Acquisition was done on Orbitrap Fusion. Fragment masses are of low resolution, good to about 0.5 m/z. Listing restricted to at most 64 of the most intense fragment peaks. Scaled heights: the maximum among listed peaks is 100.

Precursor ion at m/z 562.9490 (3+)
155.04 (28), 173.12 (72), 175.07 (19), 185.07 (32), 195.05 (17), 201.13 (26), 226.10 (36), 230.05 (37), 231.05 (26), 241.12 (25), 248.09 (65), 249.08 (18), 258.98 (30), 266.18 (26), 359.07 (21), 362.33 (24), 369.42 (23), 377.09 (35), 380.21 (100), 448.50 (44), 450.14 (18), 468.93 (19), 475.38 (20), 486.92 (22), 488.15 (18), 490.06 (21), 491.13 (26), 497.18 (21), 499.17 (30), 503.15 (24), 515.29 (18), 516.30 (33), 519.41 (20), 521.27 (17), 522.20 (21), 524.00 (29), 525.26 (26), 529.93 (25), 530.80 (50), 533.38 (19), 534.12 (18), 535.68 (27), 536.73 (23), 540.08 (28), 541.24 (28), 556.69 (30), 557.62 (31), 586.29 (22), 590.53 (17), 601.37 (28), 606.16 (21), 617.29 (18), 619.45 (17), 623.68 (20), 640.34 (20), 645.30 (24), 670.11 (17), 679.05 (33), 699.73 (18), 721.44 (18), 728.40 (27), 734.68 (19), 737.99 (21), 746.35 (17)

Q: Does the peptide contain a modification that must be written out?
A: Yes, the peptide bears a heavy SILAC label on K2, oxidation on M8, a heavy SILAC label on K10 and a heavy SILAC label on K13.

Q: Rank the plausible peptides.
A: EK(+8.01)EEEELM(+15.99)EK(+8.01)PQK(+8.01)
Match confidence: very high
Alternatives: nothing close

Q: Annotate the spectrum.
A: 155.04: y1; 380.21: y3; 516.30: y4; 645.30: y5; 266.18: b2; 448.50: b7²⁺; 586.29: b9²⁺; 248.09: b2-H2O; 377.09: b3-H2O

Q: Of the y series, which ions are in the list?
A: y1, y3, y4 and y5.

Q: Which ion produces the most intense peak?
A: The ion observed at m/z 380.21 is y3. It represents the last 3 residues (PQK), charge 1+.